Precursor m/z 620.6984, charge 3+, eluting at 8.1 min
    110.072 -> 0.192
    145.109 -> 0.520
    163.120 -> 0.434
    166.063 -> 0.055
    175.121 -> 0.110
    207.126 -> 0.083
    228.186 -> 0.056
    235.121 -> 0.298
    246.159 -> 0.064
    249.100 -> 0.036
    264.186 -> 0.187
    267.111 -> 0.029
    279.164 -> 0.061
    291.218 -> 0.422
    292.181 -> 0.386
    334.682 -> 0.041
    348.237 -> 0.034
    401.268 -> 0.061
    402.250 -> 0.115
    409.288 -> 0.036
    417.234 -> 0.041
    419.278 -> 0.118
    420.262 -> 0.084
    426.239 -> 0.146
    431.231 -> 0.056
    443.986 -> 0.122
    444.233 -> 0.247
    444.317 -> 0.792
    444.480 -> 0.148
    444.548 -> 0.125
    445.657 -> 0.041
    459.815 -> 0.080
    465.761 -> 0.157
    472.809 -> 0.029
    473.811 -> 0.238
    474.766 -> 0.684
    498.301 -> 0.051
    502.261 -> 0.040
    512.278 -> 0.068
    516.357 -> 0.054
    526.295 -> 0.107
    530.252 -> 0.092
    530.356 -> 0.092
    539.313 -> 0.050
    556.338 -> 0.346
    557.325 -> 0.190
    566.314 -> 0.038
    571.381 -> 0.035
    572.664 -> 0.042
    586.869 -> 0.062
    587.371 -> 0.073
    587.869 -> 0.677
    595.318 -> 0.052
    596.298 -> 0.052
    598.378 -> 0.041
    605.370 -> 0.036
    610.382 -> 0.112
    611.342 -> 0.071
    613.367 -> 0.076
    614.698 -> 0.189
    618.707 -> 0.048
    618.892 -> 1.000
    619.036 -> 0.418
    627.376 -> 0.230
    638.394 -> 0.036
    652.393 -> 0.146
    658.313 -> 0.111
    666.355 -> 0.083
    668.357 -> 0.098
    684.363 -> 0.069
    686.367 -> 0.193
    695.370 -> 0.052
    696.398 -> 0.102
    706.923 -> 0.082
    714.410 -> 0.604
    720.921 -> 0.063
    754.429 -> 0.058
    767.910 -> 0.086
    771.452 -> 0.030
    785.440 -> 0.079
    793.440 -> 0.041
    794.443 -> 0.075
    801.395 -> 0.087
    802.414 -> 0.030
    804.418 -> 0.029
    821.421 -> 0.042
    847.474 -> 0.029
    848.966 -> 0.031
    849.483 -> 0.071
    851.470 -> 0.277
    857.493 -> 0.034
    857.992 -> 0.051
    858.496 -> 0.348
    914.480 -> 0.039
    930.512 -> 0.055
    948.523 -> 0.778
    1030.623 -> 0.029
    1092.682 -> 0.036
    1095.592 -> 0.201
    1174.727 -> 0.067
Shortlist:
1. [iTRAQ4plex]-K[iTRAQ4plex]K[iTRAQ4plex]QELDEHEK[iTRAQ4plex]: strong
PTMs: an iTRAQ 4-plex tag on the N-terminus, an iTRAQ 4-plex tag on K1, an iTRAQ 4-plex tag on K2 and an iTRAQ 4-plex tag on K10 | Elemental formula: C70[13C]12H138N20[15N]4O24 | Precursor error: +7.2 ppm | Matched intensity: 25% | Bond coverage: 7 of 9 | Protein: Structural maintenance of chromosomes flexible hinge domain-containing protein 1 (SMCHD1, A6NHR9) | Species: Homo sapiens | Order not shown by the fragments: K1-Q3
Identified fragments: [(587.87, "b(6)^2"), (145.11, "cleaved tag"), (291.22, "y(1)"), (473.81, "b(4)^2"), (686.37, "y(4)"), (110.07, "immonium H"), (557.33, "y(3)"), (614.70, "parent-H2O^3"), (652.39, "b(7)^2"), (402.25, "y(2)-H2O"), (668.36, "y(4)-H2O"), (530.36, "b(5)^2"), (801.40, "y(5)"), (420.26, "y(2)"), (785.44, "b(9)^2"), (1174.73, "b(6)"), (720.92, "b(8)^2"), (279.16, "y(3)^2"), (539.31, "y(3)-H2O"), (334.68, "y(4)-H2O^2"), (914.48, "y(6)"), (409.29, "b(3)^2")]

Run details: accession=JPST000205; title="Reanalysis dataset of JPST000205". The analysed material came from Homo sapiens. Conditions of this sample: strain: HCT116; material: cells; health: colorectal cancer; itraq mix: metastatic clone (116, 117) vs non-metastatic parent clone (114, 115). Protease: trypsin. Mass spectrometer: LTQ Orbitrap Velos.